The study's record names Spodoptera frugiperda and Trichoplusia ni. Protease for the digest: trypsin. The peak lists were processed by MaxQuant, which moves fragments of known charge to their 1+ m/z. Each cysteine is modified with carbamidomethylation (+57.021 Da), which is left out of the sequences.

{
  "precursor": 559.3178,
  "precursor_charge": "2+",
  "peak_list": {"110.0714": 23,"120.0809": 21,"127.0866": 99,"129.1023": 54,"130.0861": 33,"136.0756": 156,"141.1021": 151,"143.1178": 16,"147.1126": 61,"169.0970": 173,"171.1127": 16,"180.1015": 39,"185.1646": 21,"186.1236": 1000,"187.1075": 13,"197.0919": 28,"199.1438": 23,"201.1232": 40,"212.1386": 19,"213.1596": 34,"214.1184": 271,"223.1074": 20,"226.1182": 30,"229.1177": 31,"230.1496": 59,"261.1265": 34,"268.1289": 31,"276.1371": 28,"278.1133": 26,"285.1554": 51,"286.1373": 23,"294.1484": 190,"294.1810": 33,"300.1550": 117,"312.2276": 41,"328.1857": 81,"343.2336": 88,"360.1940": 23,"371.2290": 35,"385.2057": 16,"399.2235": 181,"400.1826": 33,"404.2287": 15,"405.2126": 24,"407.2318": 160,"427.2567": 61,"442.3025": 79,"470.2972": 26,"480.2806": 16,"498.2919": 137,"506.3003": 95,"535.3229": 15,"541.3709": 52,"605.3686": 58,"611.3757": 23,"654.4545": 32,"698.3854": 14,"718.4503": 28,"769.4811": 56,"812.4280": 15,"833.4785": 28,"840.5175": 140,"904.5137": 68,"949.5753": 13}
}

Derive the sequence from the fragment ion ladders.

Neutral mass 1116.621 Da (precursor m/z 559.3178, 2+).

y fragments, read from the C-terminus, starting with one water and one proton (19.018):
y1 147.1126: +128.0948 = K
y2 294.1484: +147.0358 = M(+15.99)
y3 407.2318: +113.0834 = L/I
y4 506.3003: +99.0685 = V
y5 605.3686: +99.0683 = V
y6 718.4503: +113.0817 = L/I
y7 833.4785: +115.0282 = D
y8 904.5137: +71.0352 = A
Step from the final y ion to the whole peptide (MH+): 213.11 = a gap, perhaps G + R, or N + V

From a start of one proton (1.007), the b ions read from the N-terminal end:
b2 214.1184: +213.1111 = a gap, perhaps G + R, or N + V
b3 285.1554: +71.0370 = A
b4 400.1826: +115.0272 = D

Reading, N- to C-terminus: {213.1111}ADLVVLM(ox)K (unresolved stretches are given as masses). L = Leu or Ile.

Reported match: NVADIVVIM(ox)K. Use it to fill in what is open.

Gap 213.1111 -> NV (213.111)
Its calculated mass is 1116.621 Da, and the precursor gives 1116.621.

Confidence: secure, 99%
What each peak is: 129.1023 -> y1-H2O, 130.0861 -> y1-NH3, 143.1178 -> int VA-CO, 147.1126 -> y1, 171.1127 -> int VA, 185.1646 -> int IV-CO, 186.1236 -> a2, 197.0919 -> b2-NH3, 199.1438 -> int VV, 201.1232 -> int DI-CO, 213.1596 -> int IV, 214.1184 -> b2, 229.1177 -> int DI, 230.1496 -> y2-CH4SO, 261.1265 -> int IM(ox), 268.1289 -> b3-NH3, 276.1371 -> y2-H2O, 285.1554 -> b3, 286.1373 -> int VAD, 294.1484 -> y2, 300.1550 -> int ADI, 312.2276 -> int IVV, 328.1857 -> int DIV, 343.2336 -> y3-CH4SO, 360.1940 -> int VIM(ox), 399.2235 -> int VADI, 400.1826 -> b4, 407.2318 -> y3, 427.2567 -> int DIVV, 442.3025 -> y4-CH4SO, 506.3003 -> y4, 541.3709 -> y5-CH4SO, 605.3686 -> y5, 654.4545 -> y6-CH4SO, 718.4503 -> y6, 769.4811 -> y7-CH4SO, 833.4785 -> y7, 840.5175 -> y8-CH4SO, 904.5137 -> y8